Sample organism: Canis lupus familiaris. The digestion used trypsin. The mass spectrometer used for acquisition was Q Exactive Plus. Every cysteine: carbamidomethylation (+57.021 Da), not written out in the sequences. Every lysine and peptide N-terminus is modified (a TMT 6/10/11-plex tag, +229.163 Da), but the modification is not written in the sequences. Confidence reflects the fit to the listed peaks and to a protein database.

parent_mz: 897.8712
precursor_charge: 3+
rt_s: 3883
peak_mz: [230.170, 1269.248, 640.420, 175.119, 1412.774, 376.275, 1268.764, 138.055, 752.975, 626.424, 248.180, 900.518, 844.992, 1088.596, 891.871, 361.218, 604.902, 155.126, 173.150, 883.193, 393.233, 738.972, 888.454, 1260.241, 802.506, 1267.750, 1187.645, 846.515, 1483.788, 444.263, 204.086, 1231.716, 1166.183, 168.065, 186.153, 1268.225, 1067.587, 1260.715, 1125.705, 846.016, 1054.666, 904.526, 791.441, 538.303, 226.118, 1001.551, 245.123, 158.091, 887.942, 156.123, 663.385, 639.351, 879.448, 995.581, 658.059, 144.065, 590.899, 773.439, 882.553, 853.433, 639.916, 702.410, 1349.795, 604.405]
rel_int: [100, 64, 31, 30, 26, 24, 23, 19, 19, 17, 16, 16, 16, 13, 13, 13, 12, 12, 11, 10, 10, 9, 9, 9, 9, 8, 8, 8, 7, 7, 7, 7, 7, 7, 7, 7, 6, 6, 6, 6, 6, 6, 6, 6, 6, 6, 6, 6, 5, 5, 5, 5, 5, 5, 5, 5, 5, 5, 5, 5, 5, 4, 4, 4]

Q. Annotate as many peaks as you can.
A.
* 175.119 = y(1)+ +R
* 361.218 = y(3)+ +VS
* 702.410 = y(6)+ +LVE
* 900.518 = y(8)+ +PT
* 1001.551 = y(9)+ +T
* 1088.596 = y(10)+ +S
* 1187.645 = y(11)+ +V
* 1412.774 = y(13)+ +PQ
* 1483.788 = y(14)+ +A
* 393.233 = b(1)+ +Y
* 604.902 = b(4)++ +TKK
* 640.420 = b(5)++ +A
* 752.975 = b(7)++ +PQ
* 802.506 = b(8)++ +V
* 846.016 = b(9)++ +S
* 995.581 = b(12)++ +TPT
* 1166.183 = b(15)++ +LVE
* 158.091 = y(1)-NH3+
* 245.123 = y(2)-NH3+
* 891.871 = p-H2O+++
* 230.170 = intact tag
* 846.515 = b(9)++ isotope

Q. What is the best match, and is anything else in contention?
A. YTKKAPQVSTPTLVEVSR (0.99)

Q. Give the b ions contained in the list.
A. b1, b4, b5, b7, b8, b9, b12 and b15.